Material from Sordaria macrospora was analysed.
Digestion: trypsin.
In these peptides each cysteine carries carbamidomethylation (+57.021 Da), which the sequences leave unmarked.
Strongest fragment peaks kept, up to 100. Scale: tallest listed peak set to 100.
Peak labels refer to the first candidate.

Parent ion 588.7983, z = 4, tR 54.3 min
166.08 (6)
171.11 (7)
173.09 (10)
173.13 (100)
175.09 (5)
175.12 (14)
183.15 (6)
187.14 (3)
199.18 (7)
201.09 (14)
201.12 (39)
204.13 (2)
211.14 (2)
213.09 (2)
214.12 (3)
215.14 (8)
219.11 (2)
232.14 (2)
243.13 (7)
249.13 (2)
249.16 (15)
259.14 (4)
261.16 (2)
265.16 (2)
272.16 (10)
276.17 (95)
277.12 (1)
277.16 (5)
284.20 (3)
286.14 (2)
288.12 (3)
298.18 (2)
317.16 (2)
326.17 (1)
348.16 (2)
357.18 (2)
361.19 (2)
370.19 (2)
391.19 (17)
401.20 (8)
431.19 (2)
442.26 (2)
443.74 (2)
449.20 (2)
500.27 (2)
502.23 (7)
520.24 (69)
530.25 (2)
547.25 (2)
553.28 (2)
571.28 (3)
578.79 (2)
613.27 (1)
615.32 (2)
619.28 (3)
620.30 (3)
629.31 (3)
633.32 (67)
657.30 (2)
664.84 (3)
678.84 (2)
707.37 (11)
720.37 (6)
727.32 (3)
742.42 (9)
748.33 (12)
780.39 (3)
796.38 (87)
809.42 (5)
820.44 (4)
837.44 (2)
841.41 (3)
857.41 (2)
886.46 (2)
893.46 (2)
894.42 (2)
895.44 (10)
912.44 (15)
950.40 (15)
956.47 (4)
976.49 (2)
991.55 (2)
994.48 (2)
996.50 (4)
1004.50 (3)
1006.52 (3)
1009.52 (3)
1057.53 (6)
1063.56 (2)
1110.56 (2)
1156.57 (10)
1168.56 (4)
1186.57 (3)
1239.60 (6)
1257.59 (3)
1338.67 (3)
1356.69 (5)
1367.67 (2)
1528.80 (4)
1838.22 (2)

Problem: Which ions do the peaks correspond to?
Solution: TA internal = 173.09, a2 = 173.13, y1 = 175.12, AE internal = 201.09, b2 = 201.12, EL-28 internal = 215.14, EL internal = 243.13, YL-28 internal = 249.16, y2-17 = 259.14, b3 = 272.16, y2 = 276.17, YL internal = 277.16, y5(2+) = 317.16, AEF internal = 348.16, y3 = 391.19, b4 = 401.20, AEFT internal = 449.20, KELE internal = 500.27, y4-18 = 502.23, y4 = 520.24, y5-18 = 615.32, y5 = 633.32, b12(2+) = 678.84, y6 = 796.38, b8 = 857.41, y16(2+) = 976.49, y8 = 996.50, b12-18 = 1338.67, b12 = 1356.69, y11 = 1367.67

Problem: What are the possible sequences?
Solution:
1. SLAEFTAHKELETVYLEDTR, very strong

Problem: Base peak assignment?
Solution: m/z 173.13 corresponds to a2, i.e. the first 2 residues (SL), charge 1+, minus CO.

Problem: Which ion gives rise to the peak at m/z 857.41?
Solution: The signal at m/z 857.41 is annotated b8: the first 8 residues (SLAEFTAH), charge 1+.

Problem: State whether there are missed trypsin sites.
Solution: 1: after K9.